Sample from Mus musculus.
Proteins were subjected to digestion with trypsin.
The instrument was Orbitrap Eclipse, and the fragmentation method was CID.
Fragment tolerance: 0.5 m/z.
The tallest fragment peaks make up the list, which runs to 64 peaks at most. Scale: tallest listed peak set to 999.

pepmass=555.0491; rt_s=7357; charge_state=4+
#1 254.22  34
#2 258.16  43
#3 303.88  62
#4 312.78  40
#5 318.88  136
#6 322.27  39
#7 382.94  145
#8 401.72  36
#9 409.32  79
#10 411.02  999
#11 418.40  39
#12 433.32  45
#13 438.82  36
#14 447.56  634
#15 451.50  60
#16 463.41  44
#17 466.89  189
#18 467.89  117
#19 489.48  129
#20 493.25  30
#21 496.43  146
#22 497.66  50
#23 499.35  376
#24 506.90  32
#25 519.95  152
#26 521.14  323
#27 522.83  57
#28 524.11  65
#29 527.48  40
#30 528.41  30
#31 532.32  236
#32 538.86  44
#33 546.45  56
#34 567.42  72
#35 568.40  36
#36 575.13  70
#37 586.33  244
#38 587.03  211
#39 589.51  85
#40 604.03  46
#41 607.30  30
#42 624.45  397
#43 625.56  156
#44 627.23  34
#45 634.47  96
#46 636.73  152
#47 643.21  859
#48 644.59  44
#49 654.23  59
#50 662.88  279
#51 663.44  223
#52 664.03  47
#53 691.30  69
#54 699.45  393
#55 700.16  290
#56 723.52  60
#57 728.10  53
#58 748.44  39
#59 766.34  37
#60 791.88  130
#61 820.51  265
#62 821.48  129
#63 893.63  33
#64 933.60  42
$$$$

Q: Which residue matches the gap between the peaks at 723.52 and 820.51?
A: The distance between the peaks is 96.99, which fits the residue mass of proline (P), 97.05.

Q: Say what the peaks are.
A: y6^2 = 312.78, b3^2 = 318.88, y2 = 322.27, b4^2 = 382.94, y3 = 409.32, y8^2 = 411.02, b1 = 418.40, b5^2 = 447.56, b2 = 489.48, y4 = 496.43, b6^2 = 521.14, y10^2 = 524.11, y5 = 567.42, y11^2 = 589.51, y6 = 624.45, y6 M+1 = 625.56, b8^2 = 643.21, y12^2 = 662.88, b9^2 = 699.45, y7 = 723.52, y14^2 = 791.88, y8 = 820.51, y8 M+1 = 821.48, b5 = 893.63, y9 = 933.60

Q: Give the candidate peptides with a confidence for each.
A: (tmtpro)-LAM(ox)QEFMILPVGASSFR - very high, 98%